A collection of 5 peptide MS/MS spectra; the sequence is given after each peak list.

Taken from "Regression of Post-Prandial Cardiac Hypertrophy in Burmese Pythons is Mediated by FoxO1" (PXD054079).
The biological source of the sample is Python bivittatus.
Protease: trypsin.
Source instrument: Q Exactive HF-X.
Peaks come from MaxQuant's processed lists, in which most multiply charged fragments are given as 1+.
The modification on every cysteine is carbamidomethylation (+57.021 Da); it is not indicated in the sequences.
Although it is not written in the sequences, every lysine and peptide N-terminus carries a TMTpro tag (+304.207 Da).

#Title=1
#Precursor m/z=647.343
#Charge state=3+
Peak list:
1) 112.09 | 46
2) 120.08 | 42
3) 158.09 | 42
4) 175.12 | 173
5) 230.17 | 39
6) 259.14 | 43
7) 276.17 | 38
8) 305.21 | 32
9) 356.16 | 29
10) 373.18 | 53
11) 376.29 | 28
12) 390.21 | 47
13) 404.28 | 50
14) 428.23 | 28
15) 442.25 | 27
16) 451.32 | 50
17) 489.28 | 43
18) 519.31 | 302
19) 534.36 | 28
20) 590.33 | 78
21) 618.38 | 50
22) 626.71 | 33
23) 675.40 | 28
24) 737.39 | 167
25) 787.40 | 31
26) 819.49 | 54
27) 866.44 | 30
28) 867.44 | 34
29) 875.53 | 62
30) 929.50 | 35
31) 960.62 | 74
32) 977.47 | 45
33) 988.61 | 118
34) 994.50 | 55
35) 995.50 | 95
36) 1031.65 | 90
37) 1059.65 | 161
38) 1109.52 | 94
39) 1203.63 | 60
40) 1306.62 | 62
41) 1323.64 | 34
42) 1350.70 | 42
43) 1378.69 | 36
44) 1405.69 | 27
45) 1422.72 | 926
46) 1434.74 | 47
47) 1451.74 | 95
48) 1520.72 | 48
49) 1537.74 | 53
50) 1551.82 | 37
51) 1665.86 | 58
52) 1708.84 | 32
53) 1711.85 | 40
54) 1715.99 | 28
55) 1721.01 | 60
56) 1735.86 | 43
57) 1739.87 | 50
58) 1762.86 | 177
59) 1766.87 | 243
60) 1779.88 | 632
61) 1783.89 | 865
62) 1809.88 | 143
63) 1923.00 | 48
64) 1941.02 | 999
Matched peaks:
175.12,y1
276.17,y2
390.21,y3
489.28,y4
590.33,y5
737.39,y6
866.44,y7
994.50,y8
1109.52,y9
404.28,b1
519.31,b2
618.38,b3
675.40,b4
1203.63,b8
1350.70,b9
1451.74,b10
158.09,y1-NH3
259.14,y2-NH3
373.18,y3-NH3
977.47,y8-NH3
929.50,b6-NH3
376.29,a1
428.23,internal-DVGR
112.09,immonium R-NH3
120.08,immonium F
305.21,whole tag
Best match: VDVGRDQEFTVNTR - 99%
Share of listed intensity explained: 24%
Backbone bonds with an ion: 13 of 13
Protein match: Filamin-C (FLNC, A0A9F5IMK9)
Taxon: Python bivittatus
Precursor neutral mass: 1939.007 Da

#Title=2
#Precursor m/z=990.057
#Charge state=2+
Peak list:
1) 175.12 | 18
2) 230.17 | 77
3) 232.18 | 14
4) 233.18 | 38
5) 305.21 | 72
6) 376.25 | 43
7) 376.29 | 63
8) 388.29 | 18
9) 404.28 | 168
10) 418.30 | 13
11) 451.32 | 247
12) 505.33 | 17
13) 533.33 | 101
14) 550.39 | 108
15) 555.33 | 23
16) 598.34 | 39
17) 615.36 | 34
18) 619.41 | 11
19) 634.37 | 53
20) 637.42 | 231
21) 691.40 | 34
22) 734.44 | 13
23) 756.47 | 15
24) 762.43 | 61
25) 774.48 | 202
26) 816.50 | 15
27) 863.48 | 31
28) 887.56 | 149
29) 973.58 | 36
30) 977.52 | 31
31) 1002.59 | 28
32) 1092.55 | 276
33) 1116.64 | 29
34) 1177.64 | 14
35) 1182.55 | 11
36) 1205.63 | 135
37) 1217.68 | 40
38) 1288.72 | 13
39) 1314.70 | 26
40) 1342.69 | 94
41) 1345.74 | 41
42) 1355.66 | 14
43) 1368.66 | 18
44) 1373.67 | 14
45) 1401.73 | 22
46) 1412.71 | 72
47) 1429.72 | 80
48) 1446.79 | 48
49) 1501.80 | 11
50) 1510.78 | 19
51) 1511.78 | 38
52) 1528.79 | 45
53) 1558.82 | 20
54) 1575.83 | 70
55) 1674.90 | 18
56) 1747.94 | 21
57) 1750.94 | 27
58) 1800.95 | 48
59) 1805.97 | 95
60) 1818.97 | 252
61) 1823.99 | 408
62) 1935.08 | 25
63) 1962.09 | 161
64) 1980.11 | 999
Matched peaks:
451.32,y1
550.39,y2
637.42,y3
774.48,y4
887.56,y5
1002.59,y6
1116.64,y7
1217.68,y8
1288.72,y9
1345.74,y10
1446.79,y11
1575.83,y12
404.28,b1
533.33,b2
634.37,b3
691.40,b4
762.43,b5
863.48,b6
977.52,b7
1092.55,b8
1205.63,b9
1342.69,b10
1429.72,b11
1528.79,b12
619.41,y3-H2O
756.47,y4-H2O
1510.78,b12-H2O
376.29,a1
505.33,a2
734.44,a5
1177.64,a9
1314.70,a10
1401.73,a11
305.21,whole tag
Best match: VETGATNDIHSVK - 99%
Share of listed intensity explained: 50%
Backbone bonds with an ion: 12 of 12
Protein match: Filamin-C (FLNC, A0A9F5IMK9)
Taxon: Python bivittatus
Precursor neutral mass: 1978.099 Da

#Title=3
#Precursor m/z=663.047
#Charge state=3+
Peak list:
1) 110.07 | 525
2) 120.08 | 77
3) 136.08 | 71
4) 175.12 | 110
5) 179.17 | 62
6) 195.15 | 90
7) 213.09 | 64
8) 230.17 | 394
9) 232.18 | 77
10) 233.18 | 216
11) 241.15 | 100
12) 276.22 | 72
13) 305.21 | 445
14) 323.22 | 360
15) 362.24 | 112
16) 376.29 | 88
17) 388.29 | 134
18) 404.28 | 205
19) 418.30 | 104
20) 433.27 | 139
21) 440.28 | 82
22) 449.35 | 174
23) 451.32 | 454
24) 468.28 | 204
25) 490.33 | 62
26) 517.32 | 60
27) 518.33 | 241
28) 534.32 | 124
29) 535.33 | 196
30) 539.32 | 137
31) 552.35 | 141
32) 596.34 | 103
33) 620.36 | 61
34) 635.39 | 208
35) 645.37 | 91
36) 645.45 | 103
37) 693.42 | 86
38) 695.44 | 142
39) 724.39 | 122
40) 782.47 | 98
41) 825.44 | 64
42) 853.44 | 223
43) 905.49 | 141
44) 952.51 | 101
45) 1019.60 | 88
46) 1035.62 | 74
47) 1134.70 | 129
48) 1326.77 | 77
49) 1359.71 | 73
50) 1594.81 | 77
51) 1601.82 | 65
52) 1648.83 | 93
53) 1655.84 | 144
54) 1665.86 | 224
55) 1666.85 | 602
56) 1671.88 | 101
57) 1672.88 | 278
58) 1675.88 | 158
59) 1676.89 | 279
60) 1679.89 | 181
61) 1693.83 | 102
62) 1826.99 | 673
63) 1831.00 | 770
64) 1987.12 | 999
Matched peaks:
451.32,y1
695.44,y3
782.47,y4
1035.62,y6
1134.70,y7
468.28,b1
539.32,b2
596.34,b3
724.39,b4
853.44,b5
952.51,b6
440.28,a1
825.44,a5
1987.12,p
120.08,immonium F
136.08,immonium Y
305.21,whole tag
Best match: YAGQEVPRSPFK - 99%
Share of listed intensity explained: 29%
Backbone bonds with an ion: 9 of 11
Protein match: Filamin-C (FLNC, A0A9F5IMK9)
Taxon: Python bivittatus
Precursor neutral mass: 1986.119 Da

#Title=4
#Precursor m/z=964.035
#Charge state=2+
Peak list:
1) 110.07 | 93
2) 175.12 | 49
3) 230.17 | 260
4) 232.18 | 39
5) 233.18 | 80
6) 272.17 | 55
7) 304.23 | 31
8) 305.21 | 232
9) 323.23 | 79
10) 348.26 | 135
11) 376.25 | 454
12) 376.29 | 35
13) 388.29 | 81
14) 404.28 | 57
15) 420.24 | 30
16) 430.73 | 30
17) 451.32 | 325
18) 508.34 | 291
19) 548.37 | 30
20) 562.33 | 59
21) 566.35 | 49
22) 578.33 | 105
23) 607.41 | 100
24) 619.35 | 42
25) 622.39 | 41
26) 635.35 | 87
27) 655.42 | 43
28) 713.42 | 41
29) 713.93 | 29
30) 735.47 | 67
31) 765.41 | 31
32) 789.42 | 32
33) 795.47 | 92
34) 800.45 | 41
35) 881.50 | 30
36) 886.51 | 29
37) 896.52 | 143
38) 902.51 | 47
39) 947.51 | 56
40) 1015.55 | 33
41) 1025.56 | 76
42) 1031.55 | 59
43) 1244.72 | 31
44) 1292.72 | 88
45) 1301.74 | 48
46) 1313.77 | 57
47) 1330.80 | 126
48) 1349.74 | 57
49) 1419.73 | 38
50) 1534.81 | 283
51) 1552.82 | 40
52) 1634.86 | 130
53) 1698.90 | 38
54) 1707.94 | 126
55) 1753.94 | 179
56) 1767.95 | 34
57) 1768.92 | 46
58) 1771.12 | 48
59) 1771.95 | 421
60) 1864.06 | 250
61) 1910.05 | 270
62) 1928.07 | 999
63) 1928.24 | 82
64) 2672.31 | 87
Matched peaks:
451.32,y1
508.34,y2
607.41,y3
795.47,y5
896.52,y6
1025.56,y7
1292.72,y10
1349.74,y11
376.25,b1
578.33,b2
635.35,b3
789.42,b5
902.51,b6
1031.55,b7
1419.73,b11
348.26,a1
305.21,whole tag
Best match: AW[Oxidation]GPGLETGMVGK - 99%
Share of listed intensity explained: 33%
Backbone bonds with an ion: 10 of 12
Protein match: Filamin-C (FLNC, A0A9F5IMK9)
Taxon: Python bivittatus
Precursor neutral mass: 1926.055 Da

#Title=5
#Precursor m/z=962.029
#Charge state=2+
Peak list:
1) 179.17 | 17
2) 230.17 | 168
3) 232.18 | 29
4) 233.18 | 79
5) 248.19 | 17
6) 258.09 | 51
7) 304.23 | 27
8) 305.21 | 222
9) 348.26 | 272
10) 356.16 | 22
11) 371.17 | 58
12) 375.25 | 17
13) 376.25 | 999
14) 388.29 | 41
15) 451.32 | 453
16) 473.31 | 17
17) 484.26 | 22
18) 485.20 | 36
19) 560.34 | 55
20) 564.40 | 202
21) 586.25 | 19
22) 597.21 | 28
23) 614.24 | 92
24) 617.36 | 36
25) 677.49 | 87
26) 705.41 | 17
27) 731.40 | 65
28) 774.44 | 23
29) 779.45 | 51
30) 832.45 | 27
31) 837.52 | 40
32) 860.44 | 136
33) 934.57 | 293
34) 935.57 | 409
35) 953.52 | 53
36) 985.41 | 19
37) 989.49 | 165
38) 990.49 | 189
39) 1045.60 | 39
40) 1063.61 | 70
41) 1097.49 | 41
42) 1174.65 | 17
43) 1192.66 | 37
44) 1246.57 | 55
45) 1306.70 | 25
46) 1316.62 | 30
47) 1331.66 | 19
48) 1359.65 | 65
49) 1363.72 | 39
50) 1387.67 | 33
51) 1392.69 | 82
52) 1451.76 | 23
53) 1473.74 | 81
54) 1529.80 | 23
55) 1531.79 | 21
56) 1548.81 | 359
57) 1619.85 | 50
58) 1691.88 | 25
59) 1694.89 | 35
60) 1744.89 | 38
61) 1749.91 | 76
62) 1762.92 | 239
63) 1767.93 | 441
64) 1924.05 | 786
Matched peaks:
451.32,y1
564.40,y2
677.49,y3
837.52,y4
934.57,y5
1063.61,y6
1192.66,y7
1306.70,y8
1363.72,y9
376.25,b1
473.31,b2
560.34,b3
617.36,b4
731.40,b5
860.44,b6
989.49,b7
1246.57,b9
1359.65,b10
1045.60,y6-H2O
1174.65,y7-H2O
1529.80,y11-H2O
348.26,a1
832.45,a6
1331.66,a10
953.52,p-NH3(2+)
258.09,internal-PC
356.16,internal-PSGN
371.17,internal-PCL
484.26,internal-PCLL
485.20,internal-PSGNE
614.24,internal-PSGNEE
305.21,whole tag
990.49,b7 13C
Best match: APSGNEEPCLLK - 99%
Share of listed intensity explained: 55%
Backbone bonds with an ion: 11 of 11
Protein match: Filamin-C (FLNC, A0A9F5IMK9)
Taxon: Python bivittatus
Precursor neutral mass: 1922.043 Da